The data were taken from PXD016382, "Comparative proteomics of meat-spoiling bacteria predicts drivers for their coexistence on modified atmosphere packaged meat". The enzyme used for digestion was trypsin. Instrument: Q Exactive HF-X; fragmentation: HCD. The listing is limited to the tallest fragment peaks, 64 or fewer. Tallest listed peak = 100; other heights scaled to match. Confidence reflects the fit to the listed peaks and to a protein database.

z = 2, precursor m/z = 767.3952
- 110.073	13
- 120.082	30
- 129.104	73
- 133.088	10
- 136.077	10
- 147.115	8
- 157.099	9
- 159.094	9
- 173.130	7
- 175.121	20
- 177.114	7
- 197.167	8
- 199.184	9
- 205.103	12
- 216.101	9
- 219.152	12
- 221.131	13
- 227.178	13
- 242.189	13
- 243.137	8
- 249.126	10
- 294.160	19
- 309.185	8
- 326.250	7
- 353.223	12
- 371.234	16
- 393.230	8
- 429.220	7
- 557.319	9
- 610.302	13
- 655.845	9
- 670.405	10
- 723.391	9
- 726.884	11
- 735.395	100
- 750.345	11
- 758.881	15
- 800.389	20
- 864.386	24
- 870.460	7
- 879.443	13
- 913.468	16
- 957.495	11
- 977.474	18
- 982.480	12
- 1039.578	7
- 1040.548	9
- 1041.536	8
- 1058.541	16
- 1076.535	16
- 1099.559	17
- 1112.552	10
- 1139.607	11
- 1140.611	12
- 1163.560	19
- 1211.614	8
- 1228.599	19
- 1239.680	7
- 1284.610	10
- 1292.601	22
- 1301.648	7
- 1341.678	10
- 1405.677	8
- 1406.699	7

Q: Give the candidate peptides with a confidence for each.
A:
  KLEWINNQWM[+15.9949]R	99%

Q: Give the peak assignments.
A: 735.395 = precursor-64^2; 864.386 = y6; 1292.601 = y9; 800.389 = y6-64; 175.121 = y1; 1163.560 = y8; 1228.599 = y9-64; 977.474 = y7; 1099.559 = y8-64; 371.234 = b3; 758.881 = precursor-17^2; 242.189 = b2; 353.223 = b3-18; 750.345 = y5; 670.405 = b5; 557.319 = b4; 159.094 = Imm-W; 1405.677 = y10; 429.220 = int(LEW)

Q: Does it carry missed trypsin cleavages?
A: 1, C-terminal to K1.

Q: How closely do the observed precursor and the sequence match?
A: A theoretical m/z of 767.3852 puts the error at +13.1 ppm.